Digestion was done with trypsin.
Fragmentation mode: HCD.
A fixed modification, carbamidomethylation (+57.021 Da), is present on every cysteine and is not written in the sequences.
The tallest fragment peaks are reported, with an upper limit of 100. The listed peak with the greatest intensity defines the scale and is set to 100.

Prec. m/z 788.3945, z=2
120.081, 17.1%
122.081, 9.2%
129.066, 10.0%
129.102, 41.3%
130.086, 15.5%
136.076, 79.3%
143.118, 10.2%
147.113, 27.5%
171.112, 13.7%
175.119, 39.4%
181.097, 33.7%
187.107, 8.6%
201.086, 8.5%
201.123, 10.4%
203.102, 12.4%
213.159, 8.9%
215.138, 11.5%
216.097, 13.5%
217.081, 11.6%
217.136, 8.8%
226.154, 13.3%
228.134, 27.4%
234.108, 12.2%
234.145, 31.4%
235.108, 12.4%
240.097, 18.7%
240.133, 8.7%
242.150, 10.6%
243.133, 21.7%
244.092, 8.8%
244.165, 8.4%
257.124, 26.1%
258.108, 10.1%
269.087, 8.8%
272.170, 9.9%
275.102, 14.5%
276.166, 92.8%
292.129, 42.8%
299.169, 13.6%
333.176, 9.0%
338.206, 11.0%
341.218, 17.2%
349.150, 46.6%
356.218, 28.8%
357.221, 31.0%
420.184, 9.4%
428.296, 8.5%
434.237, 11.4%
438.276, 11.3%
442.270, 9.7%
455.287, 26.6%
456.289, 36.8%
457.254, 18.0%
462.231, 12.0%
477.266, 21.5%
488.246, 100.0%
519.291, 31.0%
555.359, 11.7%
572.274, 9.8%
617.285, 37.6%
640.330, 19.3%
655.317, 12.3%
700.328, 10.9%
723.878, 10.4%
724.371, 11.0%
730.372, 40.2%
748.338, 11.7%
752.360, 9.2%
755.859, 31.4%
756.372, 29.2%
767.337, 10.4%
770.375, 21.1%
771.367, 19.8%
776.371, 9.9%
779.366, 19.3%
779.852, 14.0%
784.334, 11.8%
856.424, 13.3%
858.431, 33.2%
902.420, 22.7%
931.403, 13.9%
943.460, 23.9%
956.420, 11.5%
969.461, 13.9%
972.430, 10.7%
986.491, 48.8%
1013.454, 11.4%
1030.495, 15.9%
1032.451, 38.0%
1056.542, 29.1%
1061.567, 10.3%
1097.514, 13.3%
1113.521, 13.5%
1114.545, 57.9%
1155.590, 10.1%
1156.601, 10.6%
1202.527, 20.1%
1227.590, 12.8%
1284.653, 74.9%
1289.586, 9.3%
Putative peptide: YQGLQQQLEPDTR
ID confidence: confident
Not ruled out: none found
Bond coverage: 10 of 12; Precursor neutral mass: 1574.774 Da; Specificity: one end was not made by the enzyme; Order not fixed by the main ion series: Y1-Q2, P10-D11
Identified fragments: 488.246 = y4 | 276.166 = y2 | 136.076 = imm(Y) | 1284.653 = y11 | 1114.545 = y9 | 986.491 = y8 | 349.150 = b3 | 292.129 = b2 | 730.372 = y6 | 175.119 = y1 | 617.285 = y5 | 858.431 = y7 | 275.102 = b2-NH3 | 969.461 = y8-NH3 | 299.169 = int. QGL | 1097.514 = y9-NH3 | 462.231 = b4 | 434.237 = a4